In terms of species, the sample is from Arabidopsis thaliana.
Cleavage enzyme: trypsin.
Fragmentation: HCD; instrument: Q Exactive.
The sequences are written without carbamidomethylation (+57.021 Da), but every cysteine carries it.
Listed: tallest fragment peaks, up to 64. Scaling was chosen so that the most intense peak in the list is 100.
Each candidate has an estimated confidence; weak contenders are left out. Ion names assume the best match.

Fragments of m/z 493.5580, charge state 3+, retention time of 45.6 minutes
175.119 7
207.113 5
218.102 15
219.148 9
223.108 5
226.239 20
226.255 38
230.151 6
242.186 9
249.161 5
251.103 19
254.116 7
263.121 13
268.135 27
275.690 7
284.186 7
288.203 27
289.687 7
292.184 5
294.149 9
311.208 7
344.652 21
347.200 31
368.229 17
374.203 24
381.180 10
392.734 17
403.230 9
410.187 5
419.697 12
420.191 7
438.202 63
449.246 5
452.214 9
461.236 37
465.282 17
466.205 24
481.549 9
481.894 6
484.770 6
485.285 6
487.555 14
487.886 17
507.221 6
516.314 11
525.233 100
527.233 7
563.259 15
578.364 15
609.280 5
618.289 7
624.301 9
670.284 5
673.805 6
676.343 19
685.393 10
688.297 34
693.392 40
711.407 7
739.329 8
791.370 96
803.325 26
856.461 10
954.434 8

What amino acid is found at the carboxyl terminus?
The residue is lysine (K).

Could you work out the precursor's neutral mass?
1477.652 Da, from (m/z − 1.00728) × 3.

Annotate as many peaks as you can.
y2 +M(ox)K (294.149); y3 +S (381.180); y4 +G (438.202); y5 +S (525.233); y5²⁺ (263.121); y6 +Y (688.297); y6²⁺ (344.652); y7 +D (803.325); b2 +KI (242.186); b4 +S(ph)G (466.205); b5 +P (563.259); b6 +L (676.343); b7 +D (791.370); b8 +Y (954.434); y2-CH4SO (230.151); y4-CH4SO (374.203); y4-H2O (420.191); y5-CH4SO (461.236); y5-H2O (507.221); y5-H2O²⁺ (254.116); y6-CH4SO (624.301); y6-H2O (670.284); y7-CH4SO (739.329); y10-NH3²⁺ (527.233); b3-H3PO4 (311.208); b4-H3PO4 (368.229); b5-H3PO4 (465.282); b6-H3PO4 (578.364); b6-H3PO4²⁺ (289.687); b7-H3PO4 (693.392); b7-H3PO4²⁺ (347.200); b8-H3PO4 (856.461); prec-H2O³⁺ (487.555); prec-NH3³⁺ (487.886); int YS-CO (223.108); int YS (251.103)

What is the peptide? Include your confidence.
KIS(ph)GPLDYSGSM(ox)K (confidence 99%)

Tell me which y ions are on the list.
y2, y3, y4, y5, y6 and y7.

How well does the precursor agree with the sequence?
Using the theoretical m/z of 493.5581, one obtains an error of -0.2 ppm.

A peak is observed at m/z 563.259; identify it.
m/z 563.259: b5, the first 5 residues (KISGP), charge 1+.

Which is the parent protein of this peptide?
(thale cress) hypothetical protein (AXX17_At1g73560, A0A178WI32), residues 161 to 173.